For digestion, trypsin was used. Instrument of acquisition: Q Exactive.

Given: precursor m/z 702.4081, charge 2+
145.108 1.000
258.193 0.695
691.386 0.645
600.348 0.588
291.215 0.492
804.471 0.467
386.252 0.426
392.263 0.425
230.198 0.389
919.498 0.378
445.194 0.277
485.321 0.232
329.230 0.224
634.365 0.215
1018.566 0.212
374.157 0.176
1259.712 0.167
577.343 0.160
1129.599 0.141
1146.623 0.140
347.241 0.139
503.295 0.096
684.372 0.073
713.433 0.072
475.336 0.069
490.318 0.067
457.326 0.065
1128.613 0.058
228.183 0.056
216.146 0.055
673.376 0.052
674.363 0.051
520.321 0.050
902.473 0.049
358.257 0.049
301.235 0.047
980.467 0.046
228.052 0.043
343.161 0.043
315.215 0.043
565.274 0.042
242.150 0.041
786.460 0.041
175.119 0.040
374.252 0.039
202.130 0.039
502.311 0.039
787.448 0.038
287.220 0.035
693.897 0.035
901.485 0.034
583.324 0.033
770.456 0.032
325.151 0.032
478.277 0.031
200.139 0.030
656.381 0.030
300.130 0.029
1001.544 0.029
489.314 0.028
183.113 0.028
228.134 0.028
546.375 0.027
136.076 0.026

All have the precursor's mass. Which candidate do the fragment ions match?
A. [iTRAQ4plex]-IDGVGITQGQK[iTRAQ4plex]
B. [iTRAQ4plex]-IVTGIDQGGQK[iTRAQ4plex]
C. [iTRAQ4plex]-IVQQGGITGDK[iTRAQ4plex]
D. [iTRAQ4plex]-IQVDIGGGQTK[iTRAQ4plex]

Result: D, [iTRAQ4plex]-IQVDIGGGQTK[iTRAQ4plex]. The matched b and y ions number 3 for A, 3 for B, 5 for C and 16 for D.

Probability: 0.99
Annotated peaks: 145.108 tag ion, 258.193 b1, 691.386 y6, 600.348 b4, 291.215 y1, 804.471 y7, 386.252 b2, 392.263 y2, 230.198 a1, 919.498 y8, 485.321 b3, 634.365 y5, 1018.566 y9, 577.343 y4, 1129.599 y10-17, 1146.623 y10, 503.295 y3-17, 713.433 b5, 457.326 a3, 1128.613 y10-18, 673.376 y6-18, 674.363 y6-17, 520.321 y3, 902.473 y8-17, 358.257 a2, 343.161 int. QVD, 786.460 y7-18, 374.252 y2-18, 502.311 y3-18, 787.448 y7-17, 693.897 precursor-17^2, 901.485 y8-18, 583.324 b4-17, 770.456 b6, 200.139 int. QV-28, 300.130 int. GGGQ, 1001.544 y9-17, 228.134 int. QV